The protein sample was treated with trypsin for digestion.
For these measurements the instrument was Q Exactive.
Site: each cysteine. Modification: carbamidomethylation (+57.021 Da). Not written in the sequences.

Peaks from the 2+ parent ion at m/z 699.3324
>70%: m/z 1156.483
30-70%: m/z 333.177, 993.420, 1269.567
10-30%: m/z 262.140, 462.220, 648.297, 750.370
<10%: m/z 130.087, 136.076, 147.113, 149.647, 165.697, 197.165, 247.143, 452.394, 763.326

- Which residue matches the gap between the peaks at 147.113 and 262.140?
  The gap equals 115.027 and corresponds to aspartate (D), which has a residue mass of 115.027.

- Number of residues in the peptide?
  11 residues.

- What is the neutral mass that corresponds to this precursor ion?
  1396.650 Da, which is the difference m/z − 1.00728 multiplied by 2.

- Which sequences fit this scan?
  KLYTEDWEADK (prob. 0.99)

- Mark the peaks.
  130.09 -> y1-NH3, 136.08 -> Imm-Y, 147.11 -> y1, 262.14 -> y2, 333.18 -> y3, 462.22 -> y4, 648.30 -> y5, 750.37 -> b6, 763.33 -> y6, 993.42 -> y8, 1156.48 -> y9, 1269.57 -> y10

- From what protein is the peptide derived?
  Nebulin (Neb, A0A571BF58), residues 200 to 210 (shared; other genes: 1).

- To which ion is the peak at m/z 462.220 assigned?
  At m/z 462.220 the ion is y4, which denotes the last 4 residues (EADK), charge 1+.